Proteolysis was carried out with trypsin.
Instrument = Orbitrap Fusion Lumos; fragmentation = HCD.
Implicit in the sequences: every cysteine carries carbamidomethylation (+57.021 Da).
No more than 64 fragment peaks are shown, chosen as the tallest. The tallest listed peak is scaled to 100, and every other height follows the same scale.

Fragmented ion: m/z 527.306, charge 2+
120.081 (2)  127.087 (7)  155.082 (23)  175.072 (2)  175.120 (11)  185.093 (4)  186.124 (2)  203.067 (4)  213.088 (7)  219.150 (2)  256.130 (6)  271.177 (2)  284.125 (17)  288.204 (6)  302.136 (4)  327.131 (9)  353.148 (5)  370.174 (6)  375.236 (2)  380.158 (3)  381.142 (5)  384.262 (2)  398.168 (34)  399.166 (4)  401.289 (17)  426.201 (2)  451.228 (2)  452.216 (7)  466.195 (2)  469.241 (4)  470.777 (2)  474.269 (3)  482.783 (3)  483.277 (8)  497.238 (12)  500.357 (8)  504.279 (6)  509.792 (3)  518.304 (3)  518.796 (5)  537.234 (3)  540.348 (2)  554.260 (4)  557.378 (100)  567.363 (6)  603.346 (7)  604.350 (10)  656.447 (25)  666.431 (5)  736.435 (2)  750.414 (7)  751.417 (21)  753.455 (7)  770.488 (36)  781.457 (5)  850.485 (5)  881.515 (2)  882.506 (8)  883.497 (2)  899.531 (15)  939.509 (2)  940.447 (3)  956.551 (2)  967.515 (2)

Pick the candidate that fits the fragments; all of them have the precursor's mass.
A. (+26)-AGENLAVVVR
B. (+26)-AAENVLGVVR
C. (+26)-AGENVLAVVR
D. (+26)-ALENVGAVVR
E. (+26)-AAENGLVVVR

Final answer: C, (+26)-AGENVLAVVR.

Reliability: fairly high
Peak assignments: [(127.09, "a2"), (155.08, "b2"), (175.12, "y1"), (256.13, "a3"), (284.13, "b3"), (370.17, "a4"), (380.16, "b4-H2O"), (381.14, "b4-NH3"), (398.17, "b4"), (469.24, "a5"), (497.24, "b5"), (518.30, "parent-H2O²⁺"), (518.80, "parent-NH3²⁺"), (540.35, "y5-NH3"), (557.38, "y5"), (656.45, "y6"), (770.49, "y7"), (881.52, "y8-H2O"), (882.51, "y8-NH3"), (899.53, "y8"), (956.55, "y9")]